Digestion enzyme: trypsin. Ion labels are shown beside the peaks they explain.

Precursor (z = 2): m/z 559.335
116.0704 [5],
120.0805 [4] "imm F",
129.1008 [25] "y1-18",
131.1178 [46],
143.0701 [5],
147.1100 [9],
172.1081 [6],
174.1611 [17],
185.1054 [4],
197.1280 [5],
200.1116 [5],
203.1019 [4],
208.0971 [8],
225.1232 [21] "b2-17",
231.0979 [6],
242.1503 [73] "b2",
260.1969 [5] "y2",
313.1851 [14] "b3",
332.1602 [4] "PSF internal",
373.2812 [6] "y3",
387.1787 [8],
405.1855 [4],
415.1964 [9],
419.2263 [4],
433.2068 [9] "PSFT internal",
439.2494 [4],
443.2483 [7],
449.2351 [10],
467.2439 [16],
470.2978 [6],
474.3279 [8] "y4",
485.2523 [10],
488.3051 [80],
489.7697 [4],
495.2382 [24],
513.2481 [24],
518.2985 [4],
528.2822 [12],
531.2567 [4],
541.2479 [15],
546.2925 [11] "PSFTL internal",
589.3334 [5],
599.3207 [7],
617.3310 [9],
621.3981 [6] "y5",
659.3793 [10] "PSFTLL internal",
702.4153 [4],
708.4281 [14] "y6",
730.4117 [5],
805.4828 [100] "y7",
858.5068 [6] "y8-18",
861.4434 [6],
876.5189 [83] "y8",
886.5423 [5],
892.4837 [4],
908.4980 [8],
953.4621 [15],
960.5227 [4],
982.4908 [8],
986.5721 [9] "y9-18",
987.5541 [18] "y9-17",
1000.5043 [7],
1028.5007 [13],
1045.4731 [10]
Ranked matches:
1. LQAPSFTLLK, 99%
Measured neutral mass: 1116.655 Da